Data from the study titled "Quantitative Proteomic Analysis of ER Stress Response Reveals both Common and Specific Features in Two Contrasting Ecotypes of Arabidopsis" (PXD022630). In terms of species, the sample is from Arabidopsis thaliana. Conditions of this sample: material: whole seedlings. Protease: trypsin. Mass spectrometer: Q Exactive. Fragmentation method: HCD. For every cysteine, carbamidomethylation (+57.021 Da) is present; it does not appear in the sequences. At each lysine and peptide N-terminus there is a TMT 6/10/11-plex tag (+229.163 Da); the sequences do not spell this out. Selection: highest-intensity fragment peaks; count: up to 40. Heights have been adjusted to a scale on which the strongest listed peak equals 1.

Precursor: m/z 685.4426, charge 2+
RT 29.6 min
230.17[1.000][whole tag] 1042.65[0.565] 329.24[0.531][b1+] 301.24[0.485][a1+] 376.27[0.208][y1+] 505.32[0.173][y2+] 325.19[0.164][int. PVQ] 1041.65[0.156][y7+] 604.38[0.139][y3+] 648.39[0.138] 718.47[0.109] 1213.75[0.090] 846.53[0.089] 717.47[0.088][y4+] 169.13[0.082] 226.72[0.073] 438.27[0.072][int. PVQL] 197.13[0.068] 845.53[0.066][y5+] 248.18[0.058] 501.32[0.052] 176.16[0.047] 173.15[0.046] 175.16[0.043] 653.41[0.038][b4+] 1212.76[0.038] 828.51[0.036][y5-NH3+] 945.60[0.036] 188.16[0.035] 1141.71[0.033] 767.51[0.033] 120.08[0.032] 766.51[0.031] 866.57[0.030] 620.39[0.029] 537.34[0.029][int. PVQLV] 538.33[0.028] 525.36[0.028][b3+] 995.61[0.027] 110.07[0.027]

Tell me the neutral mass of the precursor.
From (m/z − 1.00728) × 2 we get 1368.871 Da.

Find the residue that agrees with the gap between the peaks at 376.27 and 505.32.
Observed 129.05, residue mass 129.04, matched to glutamate (E).

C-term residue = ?
K, lysine.

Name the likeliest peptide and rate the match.
1. VPVQLVEK	confident, 99%

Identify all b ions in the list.
b1, b3 and b4.